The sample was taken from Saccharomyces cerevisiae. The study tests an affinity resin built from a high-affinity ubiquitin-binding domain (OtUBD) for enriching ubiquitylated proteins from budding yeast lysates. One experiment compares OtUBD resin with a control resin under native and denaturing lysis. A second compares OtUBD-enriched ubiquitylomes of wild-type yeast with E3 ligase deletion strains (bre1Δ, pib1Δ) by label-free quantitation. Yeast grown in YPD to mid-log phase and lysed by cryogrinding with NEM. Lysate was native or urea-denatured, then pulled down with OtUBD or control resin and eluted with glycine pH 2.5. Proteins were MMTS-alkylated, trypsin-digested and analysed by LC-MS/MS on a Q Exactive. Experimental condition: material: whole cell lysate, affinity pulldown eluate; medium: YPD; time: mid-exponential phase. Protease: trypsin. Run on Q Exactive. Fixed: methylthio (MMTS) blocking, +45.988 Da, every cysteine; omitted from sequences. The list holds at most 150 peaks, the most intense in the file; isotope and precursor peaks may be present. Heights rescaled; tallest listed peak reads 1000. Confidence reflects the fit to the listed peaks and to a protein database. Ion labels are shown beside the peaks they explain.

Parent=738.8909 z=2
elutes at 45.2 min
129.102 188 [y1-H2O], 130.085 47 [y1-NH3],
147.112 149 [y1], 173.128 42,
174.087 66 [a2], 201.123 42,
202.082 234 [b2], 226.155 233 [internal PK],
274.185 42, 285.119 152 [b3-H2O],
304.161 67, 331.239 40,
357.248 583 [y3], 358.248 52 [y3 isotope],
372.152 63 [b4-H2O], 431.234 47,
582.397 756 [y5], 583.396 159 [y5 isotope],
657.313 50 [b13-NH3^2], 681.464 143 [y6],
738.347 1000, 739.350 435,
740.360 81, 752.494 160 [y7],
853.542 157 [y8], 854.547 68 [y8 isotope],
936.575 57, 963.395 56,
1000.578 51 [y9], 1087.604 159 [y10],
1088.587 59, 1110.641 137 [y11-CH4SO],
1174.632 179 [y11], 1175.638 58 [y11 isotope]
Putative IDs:
1) NSTSSM[+15.9949]TAVPKPLK - 99%
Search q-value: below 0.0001; From protein: 26S proteasome regulatory subunit RPN1 (RPN1, P38764); Position in protein: 77-90; Organism: Saccharomyces cerevisiae; Measured neutral mass: 1475.767 Da; Order not shown by the fragments: N1-S2, P10-K11, P12-L13